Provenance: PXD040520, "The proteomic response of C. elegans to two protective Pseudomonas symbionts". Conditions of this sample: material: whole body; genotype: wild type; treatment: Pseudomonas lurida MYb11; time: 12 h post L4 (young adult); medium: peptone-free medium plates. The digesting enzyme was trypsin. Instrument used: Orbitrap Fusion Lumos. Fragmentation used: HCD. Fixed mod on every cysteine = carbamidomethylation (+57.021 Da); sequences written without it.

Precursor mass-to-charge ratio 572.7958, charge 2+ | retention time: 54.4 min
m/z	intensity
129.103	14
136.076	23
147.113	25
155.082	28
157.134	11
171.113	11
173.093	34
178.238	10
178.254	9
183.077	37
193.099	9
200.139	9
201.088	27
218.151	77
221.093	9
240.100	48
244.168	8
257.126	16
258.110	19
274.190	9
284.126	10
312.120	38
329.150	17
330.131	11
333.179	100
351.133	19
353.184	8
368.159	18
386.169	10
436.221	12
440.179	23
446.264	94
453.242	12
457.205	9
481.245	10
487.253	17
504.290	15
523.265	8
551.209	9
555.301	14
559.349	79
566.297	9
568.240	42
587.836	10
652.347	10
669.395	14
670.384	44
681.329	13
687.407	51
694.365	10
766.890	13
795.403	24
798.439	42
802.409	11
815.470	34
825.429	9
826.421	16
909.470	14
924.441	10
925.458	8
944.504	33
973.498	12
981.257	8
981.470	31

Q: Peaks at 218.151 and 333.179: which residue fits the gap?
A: The residue mass of aspartate (D) is 115.027, which matches the gap of 115.028.

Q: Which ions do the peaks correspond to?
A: 147.113 = y(1) +K, 218.151 = y(2) +A, 333.179 = y(3) +D, 446.264 = y(4) +I, 559.349 = y(5) +I, 687.407 = y(6) +Q, 815.470 = y(7) +Q, 944.504 = y(8) +E, 201.088 = b(2) +EA, 330.131 = b(3) +E, 129.103 = y(1)-18, 200.139 = y(2)-18, 669.395 = y(6)-18, 670.384 = y(6)-17, 798.439 = y(7)-17, 183.077 = b(2)-18, 312.120 = b(3)-18, 440.179 = b(4)-18, 568.240 = b(5)-18, 681.329 = b(6)-18, 173.093 = a(2), 240.100 = internal EQ-18, 257.126 = internal QQ, 258.110 = internal EQ, 329.150 = internal AEQ, 368.159 = internal EQQ-18, 386.169 = internal EQQ, 457.205 = internal AEQQ

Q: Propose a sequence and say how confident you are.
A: {"EAEQQIIDAK": "confident"}

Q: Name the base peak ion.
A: m/z 333.179 is due to y(3), that is, the last 3 residues (DAK), charge 1+.